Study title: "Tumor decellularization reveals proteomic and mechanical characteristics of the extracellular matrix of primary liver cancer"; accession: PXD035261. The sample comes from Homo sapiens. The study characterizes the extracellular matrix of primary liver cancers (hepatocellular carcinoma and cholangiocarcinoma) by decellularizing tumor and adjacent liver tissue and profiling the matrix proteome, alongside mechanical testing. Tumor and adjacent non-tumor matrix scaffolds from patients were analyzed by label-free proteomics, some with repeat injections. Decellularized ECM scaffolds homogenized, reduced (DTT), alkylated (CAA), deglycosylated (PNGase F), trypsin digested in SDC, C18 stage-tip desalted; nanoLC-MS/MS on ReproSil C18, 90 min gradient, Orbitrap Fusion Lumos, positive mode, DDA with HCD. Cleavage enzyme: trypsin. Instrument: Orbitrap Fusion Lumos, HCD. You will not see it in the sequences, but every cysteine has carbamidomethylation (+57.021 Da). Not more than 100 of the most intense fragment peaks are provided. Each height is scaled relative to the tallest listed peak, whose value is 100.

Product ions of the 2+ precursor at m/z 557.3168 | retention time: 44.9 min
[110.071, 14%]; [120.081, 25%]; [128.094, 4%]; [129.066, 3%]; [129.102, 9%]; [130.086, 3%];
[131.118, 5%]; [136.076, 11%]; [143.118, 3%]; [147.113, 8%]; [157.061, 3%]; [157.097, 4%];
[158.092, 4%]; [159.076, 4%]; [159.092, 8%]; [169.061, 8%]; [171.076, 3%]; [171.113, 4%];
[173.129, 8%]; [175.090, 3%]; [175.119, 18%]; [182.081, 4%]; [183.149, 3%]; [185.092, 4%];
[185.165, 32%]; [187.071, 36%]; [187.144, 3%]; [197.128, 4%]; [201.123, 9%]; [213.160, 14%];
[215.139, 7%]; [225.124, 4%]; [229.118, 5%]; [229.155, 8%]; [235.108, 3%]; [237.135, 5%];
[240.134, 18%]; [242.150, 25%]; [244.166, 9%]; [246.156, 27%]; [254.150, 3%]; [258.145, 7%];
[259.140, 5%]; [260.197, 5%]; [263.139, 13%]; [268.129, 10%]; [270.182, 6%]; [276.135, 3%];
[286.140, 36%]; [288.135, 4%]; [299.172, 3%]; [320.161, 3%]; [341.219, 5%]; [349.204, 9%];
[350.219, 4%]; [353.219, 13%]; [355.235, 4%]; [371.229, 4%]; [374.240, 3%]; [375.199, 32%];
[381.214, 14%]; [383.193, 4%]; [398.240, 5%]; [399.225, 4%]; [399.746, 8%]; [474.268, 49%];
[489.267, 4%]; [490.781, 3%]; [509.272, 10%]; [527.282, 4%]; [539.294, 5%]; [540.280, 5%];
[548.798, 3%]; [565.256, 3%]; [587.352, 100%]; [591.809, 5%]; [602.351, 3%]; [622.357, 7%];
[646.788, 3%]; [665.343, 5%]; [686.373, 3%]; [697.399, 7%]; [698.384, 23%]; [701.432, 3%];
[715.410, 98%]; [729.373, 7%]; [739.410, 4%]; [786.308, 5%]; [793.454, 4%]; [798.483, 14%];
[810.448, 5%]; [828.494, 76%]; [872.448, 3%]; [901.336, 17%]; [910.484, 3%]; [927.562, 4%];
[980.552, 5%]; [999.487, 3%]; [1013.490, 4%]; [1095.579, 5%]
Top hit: EGVLQLVEAR - near certain
PTMs: none
Calculated monoisotopic mass: 1112.6190 Da
Mass error: +0.1 ppm
Share of listed intensity explained: 66%
Bond coverage: 8 of 9
Protein: ATP-dependent 6-phosphofructokinase, liver type (PFKL, P17858)
Taxon: Homo sapiens
Precursor neutral mass: 1112.619 Da
Specificity: one end was not made by the enzyme
Annotated peaks:
129.102,int(GV-CO)
157.097,int(GV)
158.092,y(1)-NH3
159.076,a(2)
169.061,b(2)-H2O
175.119,y(1)
185.165,int(VL-CO)
187.071,b(2)
201.123,int(VE-CO)
213.160,int(VL)
229.118,int(VE)
242.150,int(LQ)
246.156,y(2)
258.145,a(3)
268.129,b(3)-H2O
270.182,int(GVL)
286.140,b(3)
341.219,int(VLQ)
349.204,y(6)-H2O++
355.235,int(LQL)
371.229,a(4)
375.199,y(3)
381.214,b(4)-H2O
398.240,int(GVLQ)
399.225,b(4)
474.268,y(4)
509.272,b(5)-H2O
527.282,b(5)
548.798,parent-NH3++
587.352,y(5)
622.357,b(6)-H2O
697.399,y(6)-H2O
698.384,y(6)-NH3
715.410,y(6)
828.494,y(7)
927.562,y(8)